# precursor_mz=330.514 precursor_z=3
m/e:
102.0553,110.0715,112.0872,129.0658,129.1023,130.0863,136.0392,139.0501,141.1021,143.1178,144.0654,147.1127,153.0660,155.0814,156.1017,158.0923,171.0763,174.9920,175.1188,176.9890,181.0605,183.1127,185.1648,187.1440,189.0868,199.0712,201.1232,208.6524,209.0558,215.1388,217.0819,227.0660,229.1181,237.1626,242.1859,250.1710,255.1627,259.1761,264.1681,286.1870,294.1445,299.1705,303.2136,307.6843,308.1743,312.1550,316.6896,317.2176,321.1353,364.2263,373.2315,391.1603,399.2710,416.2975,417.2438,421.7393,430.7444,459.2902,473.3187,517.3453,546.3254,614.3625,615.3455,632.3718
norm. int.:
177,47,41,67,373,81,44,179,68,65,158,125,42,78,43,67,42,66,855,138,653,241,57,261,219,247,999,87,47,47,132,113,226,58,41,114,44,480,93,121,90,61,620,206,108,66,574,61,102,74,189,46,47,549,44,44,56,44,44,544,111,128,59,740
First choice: EDLDTLKR (0.99)
Modifications: none; Formula: C41H72N12O16; Monoisotopic mass: 988.5189 Da; Matched intensity: 66%; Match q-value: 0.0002; Precursor neutral mass: 988.520 Da; Order not fixed by the main ion series: none
Fragment annotation: {"102.0553": "a1", "112.0872": "imm R-NH3", "158.0923": "y1-NH3", "175.1188": "y1", "187.1440": "int. TL-CO", "201.1232": "int. DL-CO", "208.6524": "y3(2+)", "215.1388": "int. TL", "217.0819": "a2", "227.0660": "b2-H2O", "229.1181": "int. DL", "242.1859": "int. LK", "250.1710": "y4-H2O(2+)", "259.1761": "y4(2+)", "286.1870": "y2-NH3", "303.2136": "y2", "307.6843": "y5-H2O(2+)", "308.1743": "y5-NH3(2+)", "316.6896": "y5(2+)", "364.2263": "y6-H2O(2+)", "373.2315": "y6(2+)", "399.2710": "y3-NH3", "416.2975": "y3", "421.7393": "y7-H2O(2+)", "430.7444": "y7(2+)", "517.3453": "y4", "614.3625": "y5-H2O", "615.3455": "y5-NH3", "632.3718": "y5"}

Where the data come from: The sample was taken from Synechococcus elongatus PCC 7942 = FACHB-805. Sample conditions: strain: PCC 7942; material: isolated thylakoid membranes; genotype: wild type; medium: BG11; treatment: growth light (40 µmol photons m-2 s-1); time: 14 days. Proteolysis was carried out with trypsin. What were the spectra measured on? Q Exactive.